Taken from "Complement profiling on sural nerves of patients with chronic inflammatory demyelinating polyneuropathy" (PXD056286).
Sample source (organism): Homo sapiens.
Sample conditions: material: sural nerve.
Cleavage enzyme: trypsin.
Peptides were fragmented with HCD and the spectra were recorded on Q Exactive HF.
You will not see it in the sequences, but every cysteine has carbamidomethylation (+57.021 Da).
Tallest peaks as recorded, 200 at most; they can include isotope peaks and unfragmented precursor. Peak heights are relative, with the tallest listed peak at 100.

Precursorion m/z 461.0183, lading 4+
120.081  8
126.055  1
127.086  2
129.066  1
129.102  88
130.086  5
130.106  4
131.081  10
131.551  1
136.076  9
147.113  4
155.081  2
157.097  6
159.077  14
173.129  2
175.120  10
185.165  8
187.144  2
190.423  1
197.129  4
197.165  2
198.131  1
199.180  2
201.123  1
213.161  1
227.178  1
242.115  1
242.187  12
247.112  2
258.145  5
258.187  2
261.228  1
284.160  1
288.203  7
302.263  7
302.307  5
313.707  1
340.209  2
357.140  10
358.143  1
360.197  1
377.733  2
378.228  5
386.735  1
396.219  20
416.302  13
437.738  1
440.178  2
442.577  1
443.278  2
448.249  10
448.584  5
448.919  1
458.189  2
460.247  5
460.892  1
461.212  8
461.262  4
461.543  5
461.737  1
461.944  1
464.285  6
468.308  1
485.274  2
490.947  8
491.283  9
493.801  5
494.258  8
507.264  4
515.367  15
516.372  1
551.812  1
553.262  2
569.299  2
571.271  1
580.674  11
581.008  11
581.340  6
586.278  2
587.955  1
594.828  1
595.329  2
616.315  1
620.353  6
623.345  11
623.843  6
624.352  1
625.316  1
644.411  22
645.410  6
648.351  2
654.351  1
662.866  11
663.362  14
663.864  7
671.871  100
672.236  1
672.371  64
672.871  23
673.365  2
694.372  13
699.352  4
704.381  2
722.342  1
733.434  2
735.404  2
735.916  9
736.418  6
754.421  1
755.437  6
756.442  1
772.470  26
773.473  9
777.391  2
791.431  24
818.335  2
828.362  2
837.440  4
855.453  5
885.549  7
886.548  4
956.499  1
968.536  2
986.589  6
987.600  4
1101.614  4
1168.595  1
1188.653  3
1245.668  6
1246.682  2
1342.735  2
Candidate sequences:
* TGVLKPGSDTLQEVKLR - 99%
Mods: none
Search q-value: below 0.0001
From protein: Chymase (CMA1, P23946)
Location: 152-168
Observed mass: 1840.044 Da
Peaks accounted for:
* 175.120 = y1
* 288.203 = y2
* 416.302 = y3
* 515.367 = y4
* 258.187 = y4++
* 644.411 = y5
* 772.470 = y6
* 386.735 = y6++
* 885.549 = y7
* 443.278 = y7++
* 986.589 = y8
* 493.801 = y8++
* 1101.614 = y9
* 1188.653 = y10
* 594.828 = y10++
* 1245.668 = y11
* 623.345 = y11++
* 1342.735 = y12
* 671.871 = y12++
* 448.249 = y12+++
* 735.916 = y13++
* 490.947 = y13+++
* 580.674 = y16+++
* 159.077 = b2
* 258.145 = b3
* 855.453 = b9
* 956.499 = b10
* 313.707 = y5-H2O++
* 755.437 = y6-NH3
* 377.733 = y6-H2O++
* 378.228 = y6-NH3++
* 662.866 = y12-H2O++
* 663.362 = y12-NH3++
* 837.440 = b9-H2O
* 704.381 = b14-H2O++
* 131.081 = a2
* 127.086 = PG-CO internal
* 129.102 = GV-CO internal
* 155.081 = PG internal
* 157.097 = GV internal
* 185.165 = VL-CO internal
* 213.161 = VL internal
* 242.115 = PGS internal
* 242.187 = LK internal
* 357.140 = PGSD internal
* 458.189 = PGSDT internal
* 485.274 = QEVK internal
* 571.271 = PGSDTL internal
* 130.106 = GV-CO internal isotope
* 358.143 = PGSD internal isotope
* 448.584 = y12+++ isotope
* 448.919 = y12+++ 2nd isotope
* 491.283 = y13+++ isotope
* 516.372 = y4 isotope
* 581.008 = y16+++ isotope
* 581.340 = y16+++ 2nd isotope
* 623.843 = y11++ isotope
* 645.410 = y5 isotope
* 663.864 = y12-NH3++ isotope
* 672.371 = y12++ isotope
* 672.871 = y12++ 2nd isotope
* 736.418 = y13++ isotope
* 756.442 = y6-NH3 isotope
* 773.473 = y6 isotope
* 886.548 = y7 isotope
* 987.600 = y8 isotope
* 1246.682 = y11 isotope